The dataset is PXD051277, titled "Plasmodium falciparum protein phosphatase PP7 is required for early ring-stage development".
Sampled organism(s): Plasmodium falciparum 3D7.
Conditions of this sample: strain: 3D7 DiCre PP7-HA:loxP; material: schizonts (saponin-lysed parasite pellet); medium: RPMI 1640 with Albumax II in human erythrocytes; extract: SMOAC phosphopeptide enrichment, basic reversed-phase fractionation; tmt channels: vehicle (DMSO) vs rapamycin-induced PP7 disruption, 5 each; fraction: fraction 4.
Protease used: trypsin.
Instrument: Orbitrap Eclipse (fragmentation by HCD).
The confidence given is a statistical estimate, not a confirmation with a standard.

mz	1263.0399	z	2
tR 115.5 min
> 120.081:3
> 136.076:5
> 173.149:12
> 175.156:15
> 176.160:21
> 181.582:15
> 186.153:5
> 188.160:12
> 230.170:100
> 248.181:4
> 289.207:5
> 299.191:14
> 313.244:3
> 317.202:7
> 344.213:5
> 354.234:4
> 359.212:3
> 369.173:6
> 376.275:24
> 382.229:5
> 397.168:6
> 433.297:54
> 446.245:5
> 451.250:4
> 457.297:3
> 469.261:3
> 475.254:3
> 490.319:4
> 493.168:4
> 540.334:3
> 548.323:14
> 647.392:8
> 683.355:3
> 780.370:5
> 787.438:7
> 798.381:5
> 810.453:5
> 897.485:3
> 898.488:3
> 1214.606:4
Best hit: (tmt)-S(ph)M(ox)S(ph)VDDFVNNNSYVDGK(tmt) [strong] / (tmt)-S(ph)M(ox)SVDDFVNNNS(ph)YVDGK(tmt) [very weak]
Molecular formula: C95[13C]8H161N23[15N]2O42P2S
Calculated mass: 2524.0636 Da
Error: +0.7 ppm
Cleavages seen: 7 of 16
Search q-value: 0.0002
Taxon: Plasmodium falciparum
Observed mass: 2524.065 Da
Residues the ladder does not order: M2-N11
What each peak is (first sequence): {"230.170": "cleaved tag", "433.297": "y2", "376.275": "y1", "548.323": "y3", "647.392": "y4", "397.168": "b1", "369.173": "a1", "136.076": "imm Y", "810.453": "y5", "120.081": "imm F", "898.488": "y6 isotope", "897.485": "y6"}